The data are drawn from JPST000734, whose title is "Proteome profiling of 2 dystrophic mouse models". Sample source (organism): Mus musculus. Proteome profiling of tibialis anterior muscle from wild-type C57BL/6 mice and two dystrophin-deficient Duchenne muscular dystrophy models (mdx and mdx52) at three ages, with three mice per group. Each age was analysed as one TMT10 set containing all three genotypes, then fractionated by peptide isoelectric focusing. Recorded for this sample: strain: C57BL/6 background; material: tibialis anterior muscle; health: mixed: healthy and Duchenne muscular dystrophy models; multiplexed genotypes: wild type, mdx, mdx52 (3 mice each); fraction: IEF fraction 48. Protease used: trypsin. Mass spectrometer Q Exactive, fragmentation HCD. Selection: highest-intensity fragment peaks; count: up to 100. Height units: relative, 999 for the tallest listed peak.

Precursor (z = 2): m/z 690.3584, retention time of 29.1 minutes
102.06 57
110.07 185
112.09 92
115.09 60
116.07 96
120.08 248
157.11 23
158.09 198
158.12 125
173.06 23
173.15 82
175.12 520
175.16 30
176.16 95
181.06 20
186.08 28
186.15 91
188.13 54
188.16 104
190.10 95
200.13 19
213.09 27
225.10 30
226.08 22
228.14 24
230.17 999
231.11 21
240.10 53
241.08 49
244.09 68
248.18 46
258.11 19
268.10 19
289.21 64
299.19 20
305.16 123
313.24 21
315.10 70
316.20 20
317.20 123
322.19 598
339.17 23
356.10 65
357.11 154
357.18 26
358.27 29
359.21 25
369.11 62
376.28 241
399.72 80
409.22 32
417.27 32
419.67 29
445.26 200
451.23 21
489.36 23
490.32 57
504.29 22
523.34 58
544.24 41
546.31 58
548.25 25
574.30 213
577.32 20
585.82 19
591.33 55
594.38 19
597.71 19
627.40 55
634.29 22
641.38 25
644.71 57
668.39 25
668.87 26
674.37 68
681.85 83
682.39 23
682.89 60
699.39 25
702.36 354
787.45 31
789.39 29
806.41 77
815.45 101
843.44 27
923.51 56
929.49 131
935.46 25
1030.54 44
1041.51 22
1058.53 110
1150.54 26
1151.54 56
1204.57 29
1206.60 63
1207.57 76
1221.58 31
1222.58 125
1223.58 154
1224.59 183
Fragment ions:
y1 +R	175.12
y2 +F	322.19
y3 +E	451.23
y6 +QLN	806.41
y7 +E	935.46
b1 +[TMT6plex]-S	317.20
b2 +Q	445.26
b3 +E	574.30
b4 +Q	702.36
b5 +L	815.45
b6 +N	929.49
b7 +E	1058.53
y1-H2O	157.11
y1-NH3	158.09
y2-NH3	305.16
y4-NH3	548.25
y6-NH3	789.39
b7-NH3	1041.51
a1	289.21
a2	417.27
a3	546.31
a4	674.37
a5	787.45
a7	1030.54
parent-NH3^2	681.85
LNE-H2O internal	339.17
LNE internal	357.18
imm(E)	102.06
imm(R-NH3)	112.09
imm(F)	120.08
cleaved tag	230.17
Candidate: [TMT6plex]-SQEQLNEFR
Reliability: 99%
Could also be: n/a
PTMs: a TMT 6/10/11-plex tag on the N-terminus | Molecular formula: C56[13C]4H95N16[15N]O20 | Precursor error: -1.5 ppm | Bond coverage: 8 of 8 | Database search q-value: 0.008